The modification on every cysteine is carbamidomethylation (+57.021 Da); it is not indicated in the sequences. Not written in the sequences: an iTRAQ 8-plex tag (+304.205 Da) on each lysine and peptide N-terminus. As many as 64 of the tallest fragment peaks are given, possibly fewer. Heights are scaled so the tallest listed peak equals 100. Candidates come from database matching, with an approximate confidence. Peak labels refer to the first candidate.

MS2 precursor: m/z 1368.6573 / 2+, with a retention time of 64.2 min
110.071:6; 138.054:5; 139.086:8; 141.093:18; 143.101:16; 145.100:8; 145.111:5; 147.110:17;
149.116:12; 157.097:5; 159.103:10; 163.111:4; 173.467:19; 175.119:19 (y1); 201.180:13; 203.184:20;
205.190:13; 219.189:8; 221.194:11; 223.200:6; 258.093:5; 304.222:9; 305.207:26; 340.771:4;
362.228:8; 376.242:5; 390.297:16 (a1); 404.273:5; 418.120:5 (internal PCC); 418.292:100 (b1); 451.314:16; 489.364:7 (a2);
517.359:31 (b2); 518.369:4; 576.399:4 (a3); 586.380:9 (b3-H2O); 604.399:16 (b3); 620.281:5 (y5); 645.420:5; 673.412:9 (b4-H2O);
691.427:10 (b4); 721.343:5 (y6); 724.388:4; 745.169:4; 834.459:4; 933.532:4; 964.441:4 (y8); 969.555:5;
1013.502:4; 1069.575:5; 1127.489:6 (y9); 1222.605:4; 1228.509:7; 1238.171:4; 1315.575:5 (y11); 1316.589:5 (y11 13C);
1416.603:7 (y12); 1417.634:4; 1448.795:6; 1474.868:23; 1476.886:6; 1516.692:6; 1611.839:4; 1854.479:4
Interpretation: LVSSPCCIVTSTYGWTANMER
Estimated probability: 99%
Molecular formula: C110[13C]7H186N31[15N]O37S3
Backbone bonds with an ion: 11 of 20
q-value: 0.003
Measured neutral mass: 2735.300 Da
Order not fixed by the main ion series: P5-V9, S11-T12, G14-W15, A17-E20

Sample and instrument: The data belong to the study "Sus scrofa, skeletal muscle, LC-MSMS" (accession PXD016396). The sample comes from Sus scrofa domesticus. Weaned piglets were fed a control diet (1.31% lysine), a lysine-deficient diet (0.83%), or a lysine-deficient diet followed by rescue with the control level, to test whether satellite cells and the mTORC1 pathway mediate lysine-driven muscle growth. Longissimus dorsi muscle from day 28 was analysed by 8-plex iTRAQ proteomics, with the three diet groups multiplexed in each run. Recorded for this sample: run type: fraction series; strain: Duroc x Landrace x Large White crossbred; material: longissimus dorsi skeletal muscle; multiplexed diets: control (1.31% lysine), lysine deficiency (0.83% lysine), lysine rescue, pooled reference; fraction: 12. The protease here was trypsin. Spectra were recorded on Orbitrap Fusion using HCD fragmentation.